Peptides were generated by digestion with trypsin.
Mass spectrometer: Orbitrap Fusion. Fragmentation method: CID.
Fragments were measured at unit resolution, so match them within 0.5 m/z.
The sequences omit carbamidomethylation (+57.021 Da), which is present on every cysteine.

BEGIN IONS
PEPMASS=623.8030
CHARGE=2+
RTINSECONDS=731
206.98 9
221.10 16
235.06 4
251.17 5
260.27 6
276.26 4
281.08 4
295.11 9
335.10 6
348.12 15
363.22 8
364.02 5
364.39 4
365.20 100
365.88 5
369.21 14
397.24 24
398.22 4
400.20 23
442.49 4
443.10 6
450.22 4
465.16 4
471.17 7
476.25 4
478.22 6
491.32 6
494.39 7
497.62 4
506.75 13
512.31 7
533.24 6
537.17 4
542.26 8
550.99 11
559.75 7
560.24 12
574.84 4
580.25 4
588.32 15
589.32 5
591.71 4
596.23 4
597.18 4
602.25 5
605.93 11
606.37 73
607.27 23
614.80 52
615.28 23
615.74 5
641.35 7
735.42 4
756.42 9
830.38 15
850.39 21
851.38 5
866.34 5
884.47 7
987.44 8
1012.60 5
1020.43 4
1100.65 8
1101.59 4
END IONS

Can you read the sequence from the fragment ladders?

Precursor neutral mass is 1245.591 Da (m/z 623.8030, charge state 2+).

Series: y; read from: C-terminus; start: water plus a proton (19.018):
y2 260.27: +241.25 = a gap that may be K/Q + L/I (this step gives no order)
y3 397.24: +136.97 = H
y4 512.31: +115.07 = D
y5 641.35: +129.04 = E
y6 756.42: +115.07 = D
y7 884.47: +128.05 = K/Q
y? 1012.60: +128.13 = a gap that may be K/Q, or A + G (this step gives no order)
The last y ion falls 234.00 short of MH+, which corresponds to a gap that may be A + Y, or F + S, or H + P, or M(+15.99) + S (this step gives no order)

b series, reading in from the N-terminus, initial value a proton (1.007):
b2 235.06: +234.05 = a gap that may be A + Y, or F + S, or H + P, or M(+15.99) + S (this step gives no order)
b? 363.22: +128.16 = a gap that may be K/Q, or A + G (this step gives no order)
b? 491.32: +128.10 = K/Q
b? 606.37: +115.05 = D
b? 735.42: +129.05 = E
b? 850.39: +114.97 = D
b? 987.44: +137.05 = H
b? 1100.65: +113.21 = L/I
Delta mass, final b ion to full peptide (MH+ minus water): 127.94 = K/Q

From these steps alone: <gap 234.05><gap 128.16>(K/Q)DEDHL(K/Q). L = Leu or Ile.

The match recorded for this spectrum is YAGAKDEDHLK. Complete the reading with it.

Gap 234.05 -> YA (234.100)
Gap 128.16 -> GA (128.059)
The peptide's calculated mass is 1245.599 Da.

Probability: 99%
Labelled peaks:
b2 235.06
y2 260.27
a4 335.10
b4 363.22
y3 397.24
y3 M+1 398.22
y8++ 478.22
b5 491.32
y9++ 506.75
y4 512.31
b10++ 550.99
b6-H2O 588.32
b6 606.37
b6 M+1 607.27
precursor-H2O++ 614.80
y5 641.35
b7 735.42
y6 756.42
b8 850.39
b8 M+1 851.38
y7 884.47
b9 987.44
y9 1012.60
b10 1100.65
b10 M+1 1101.59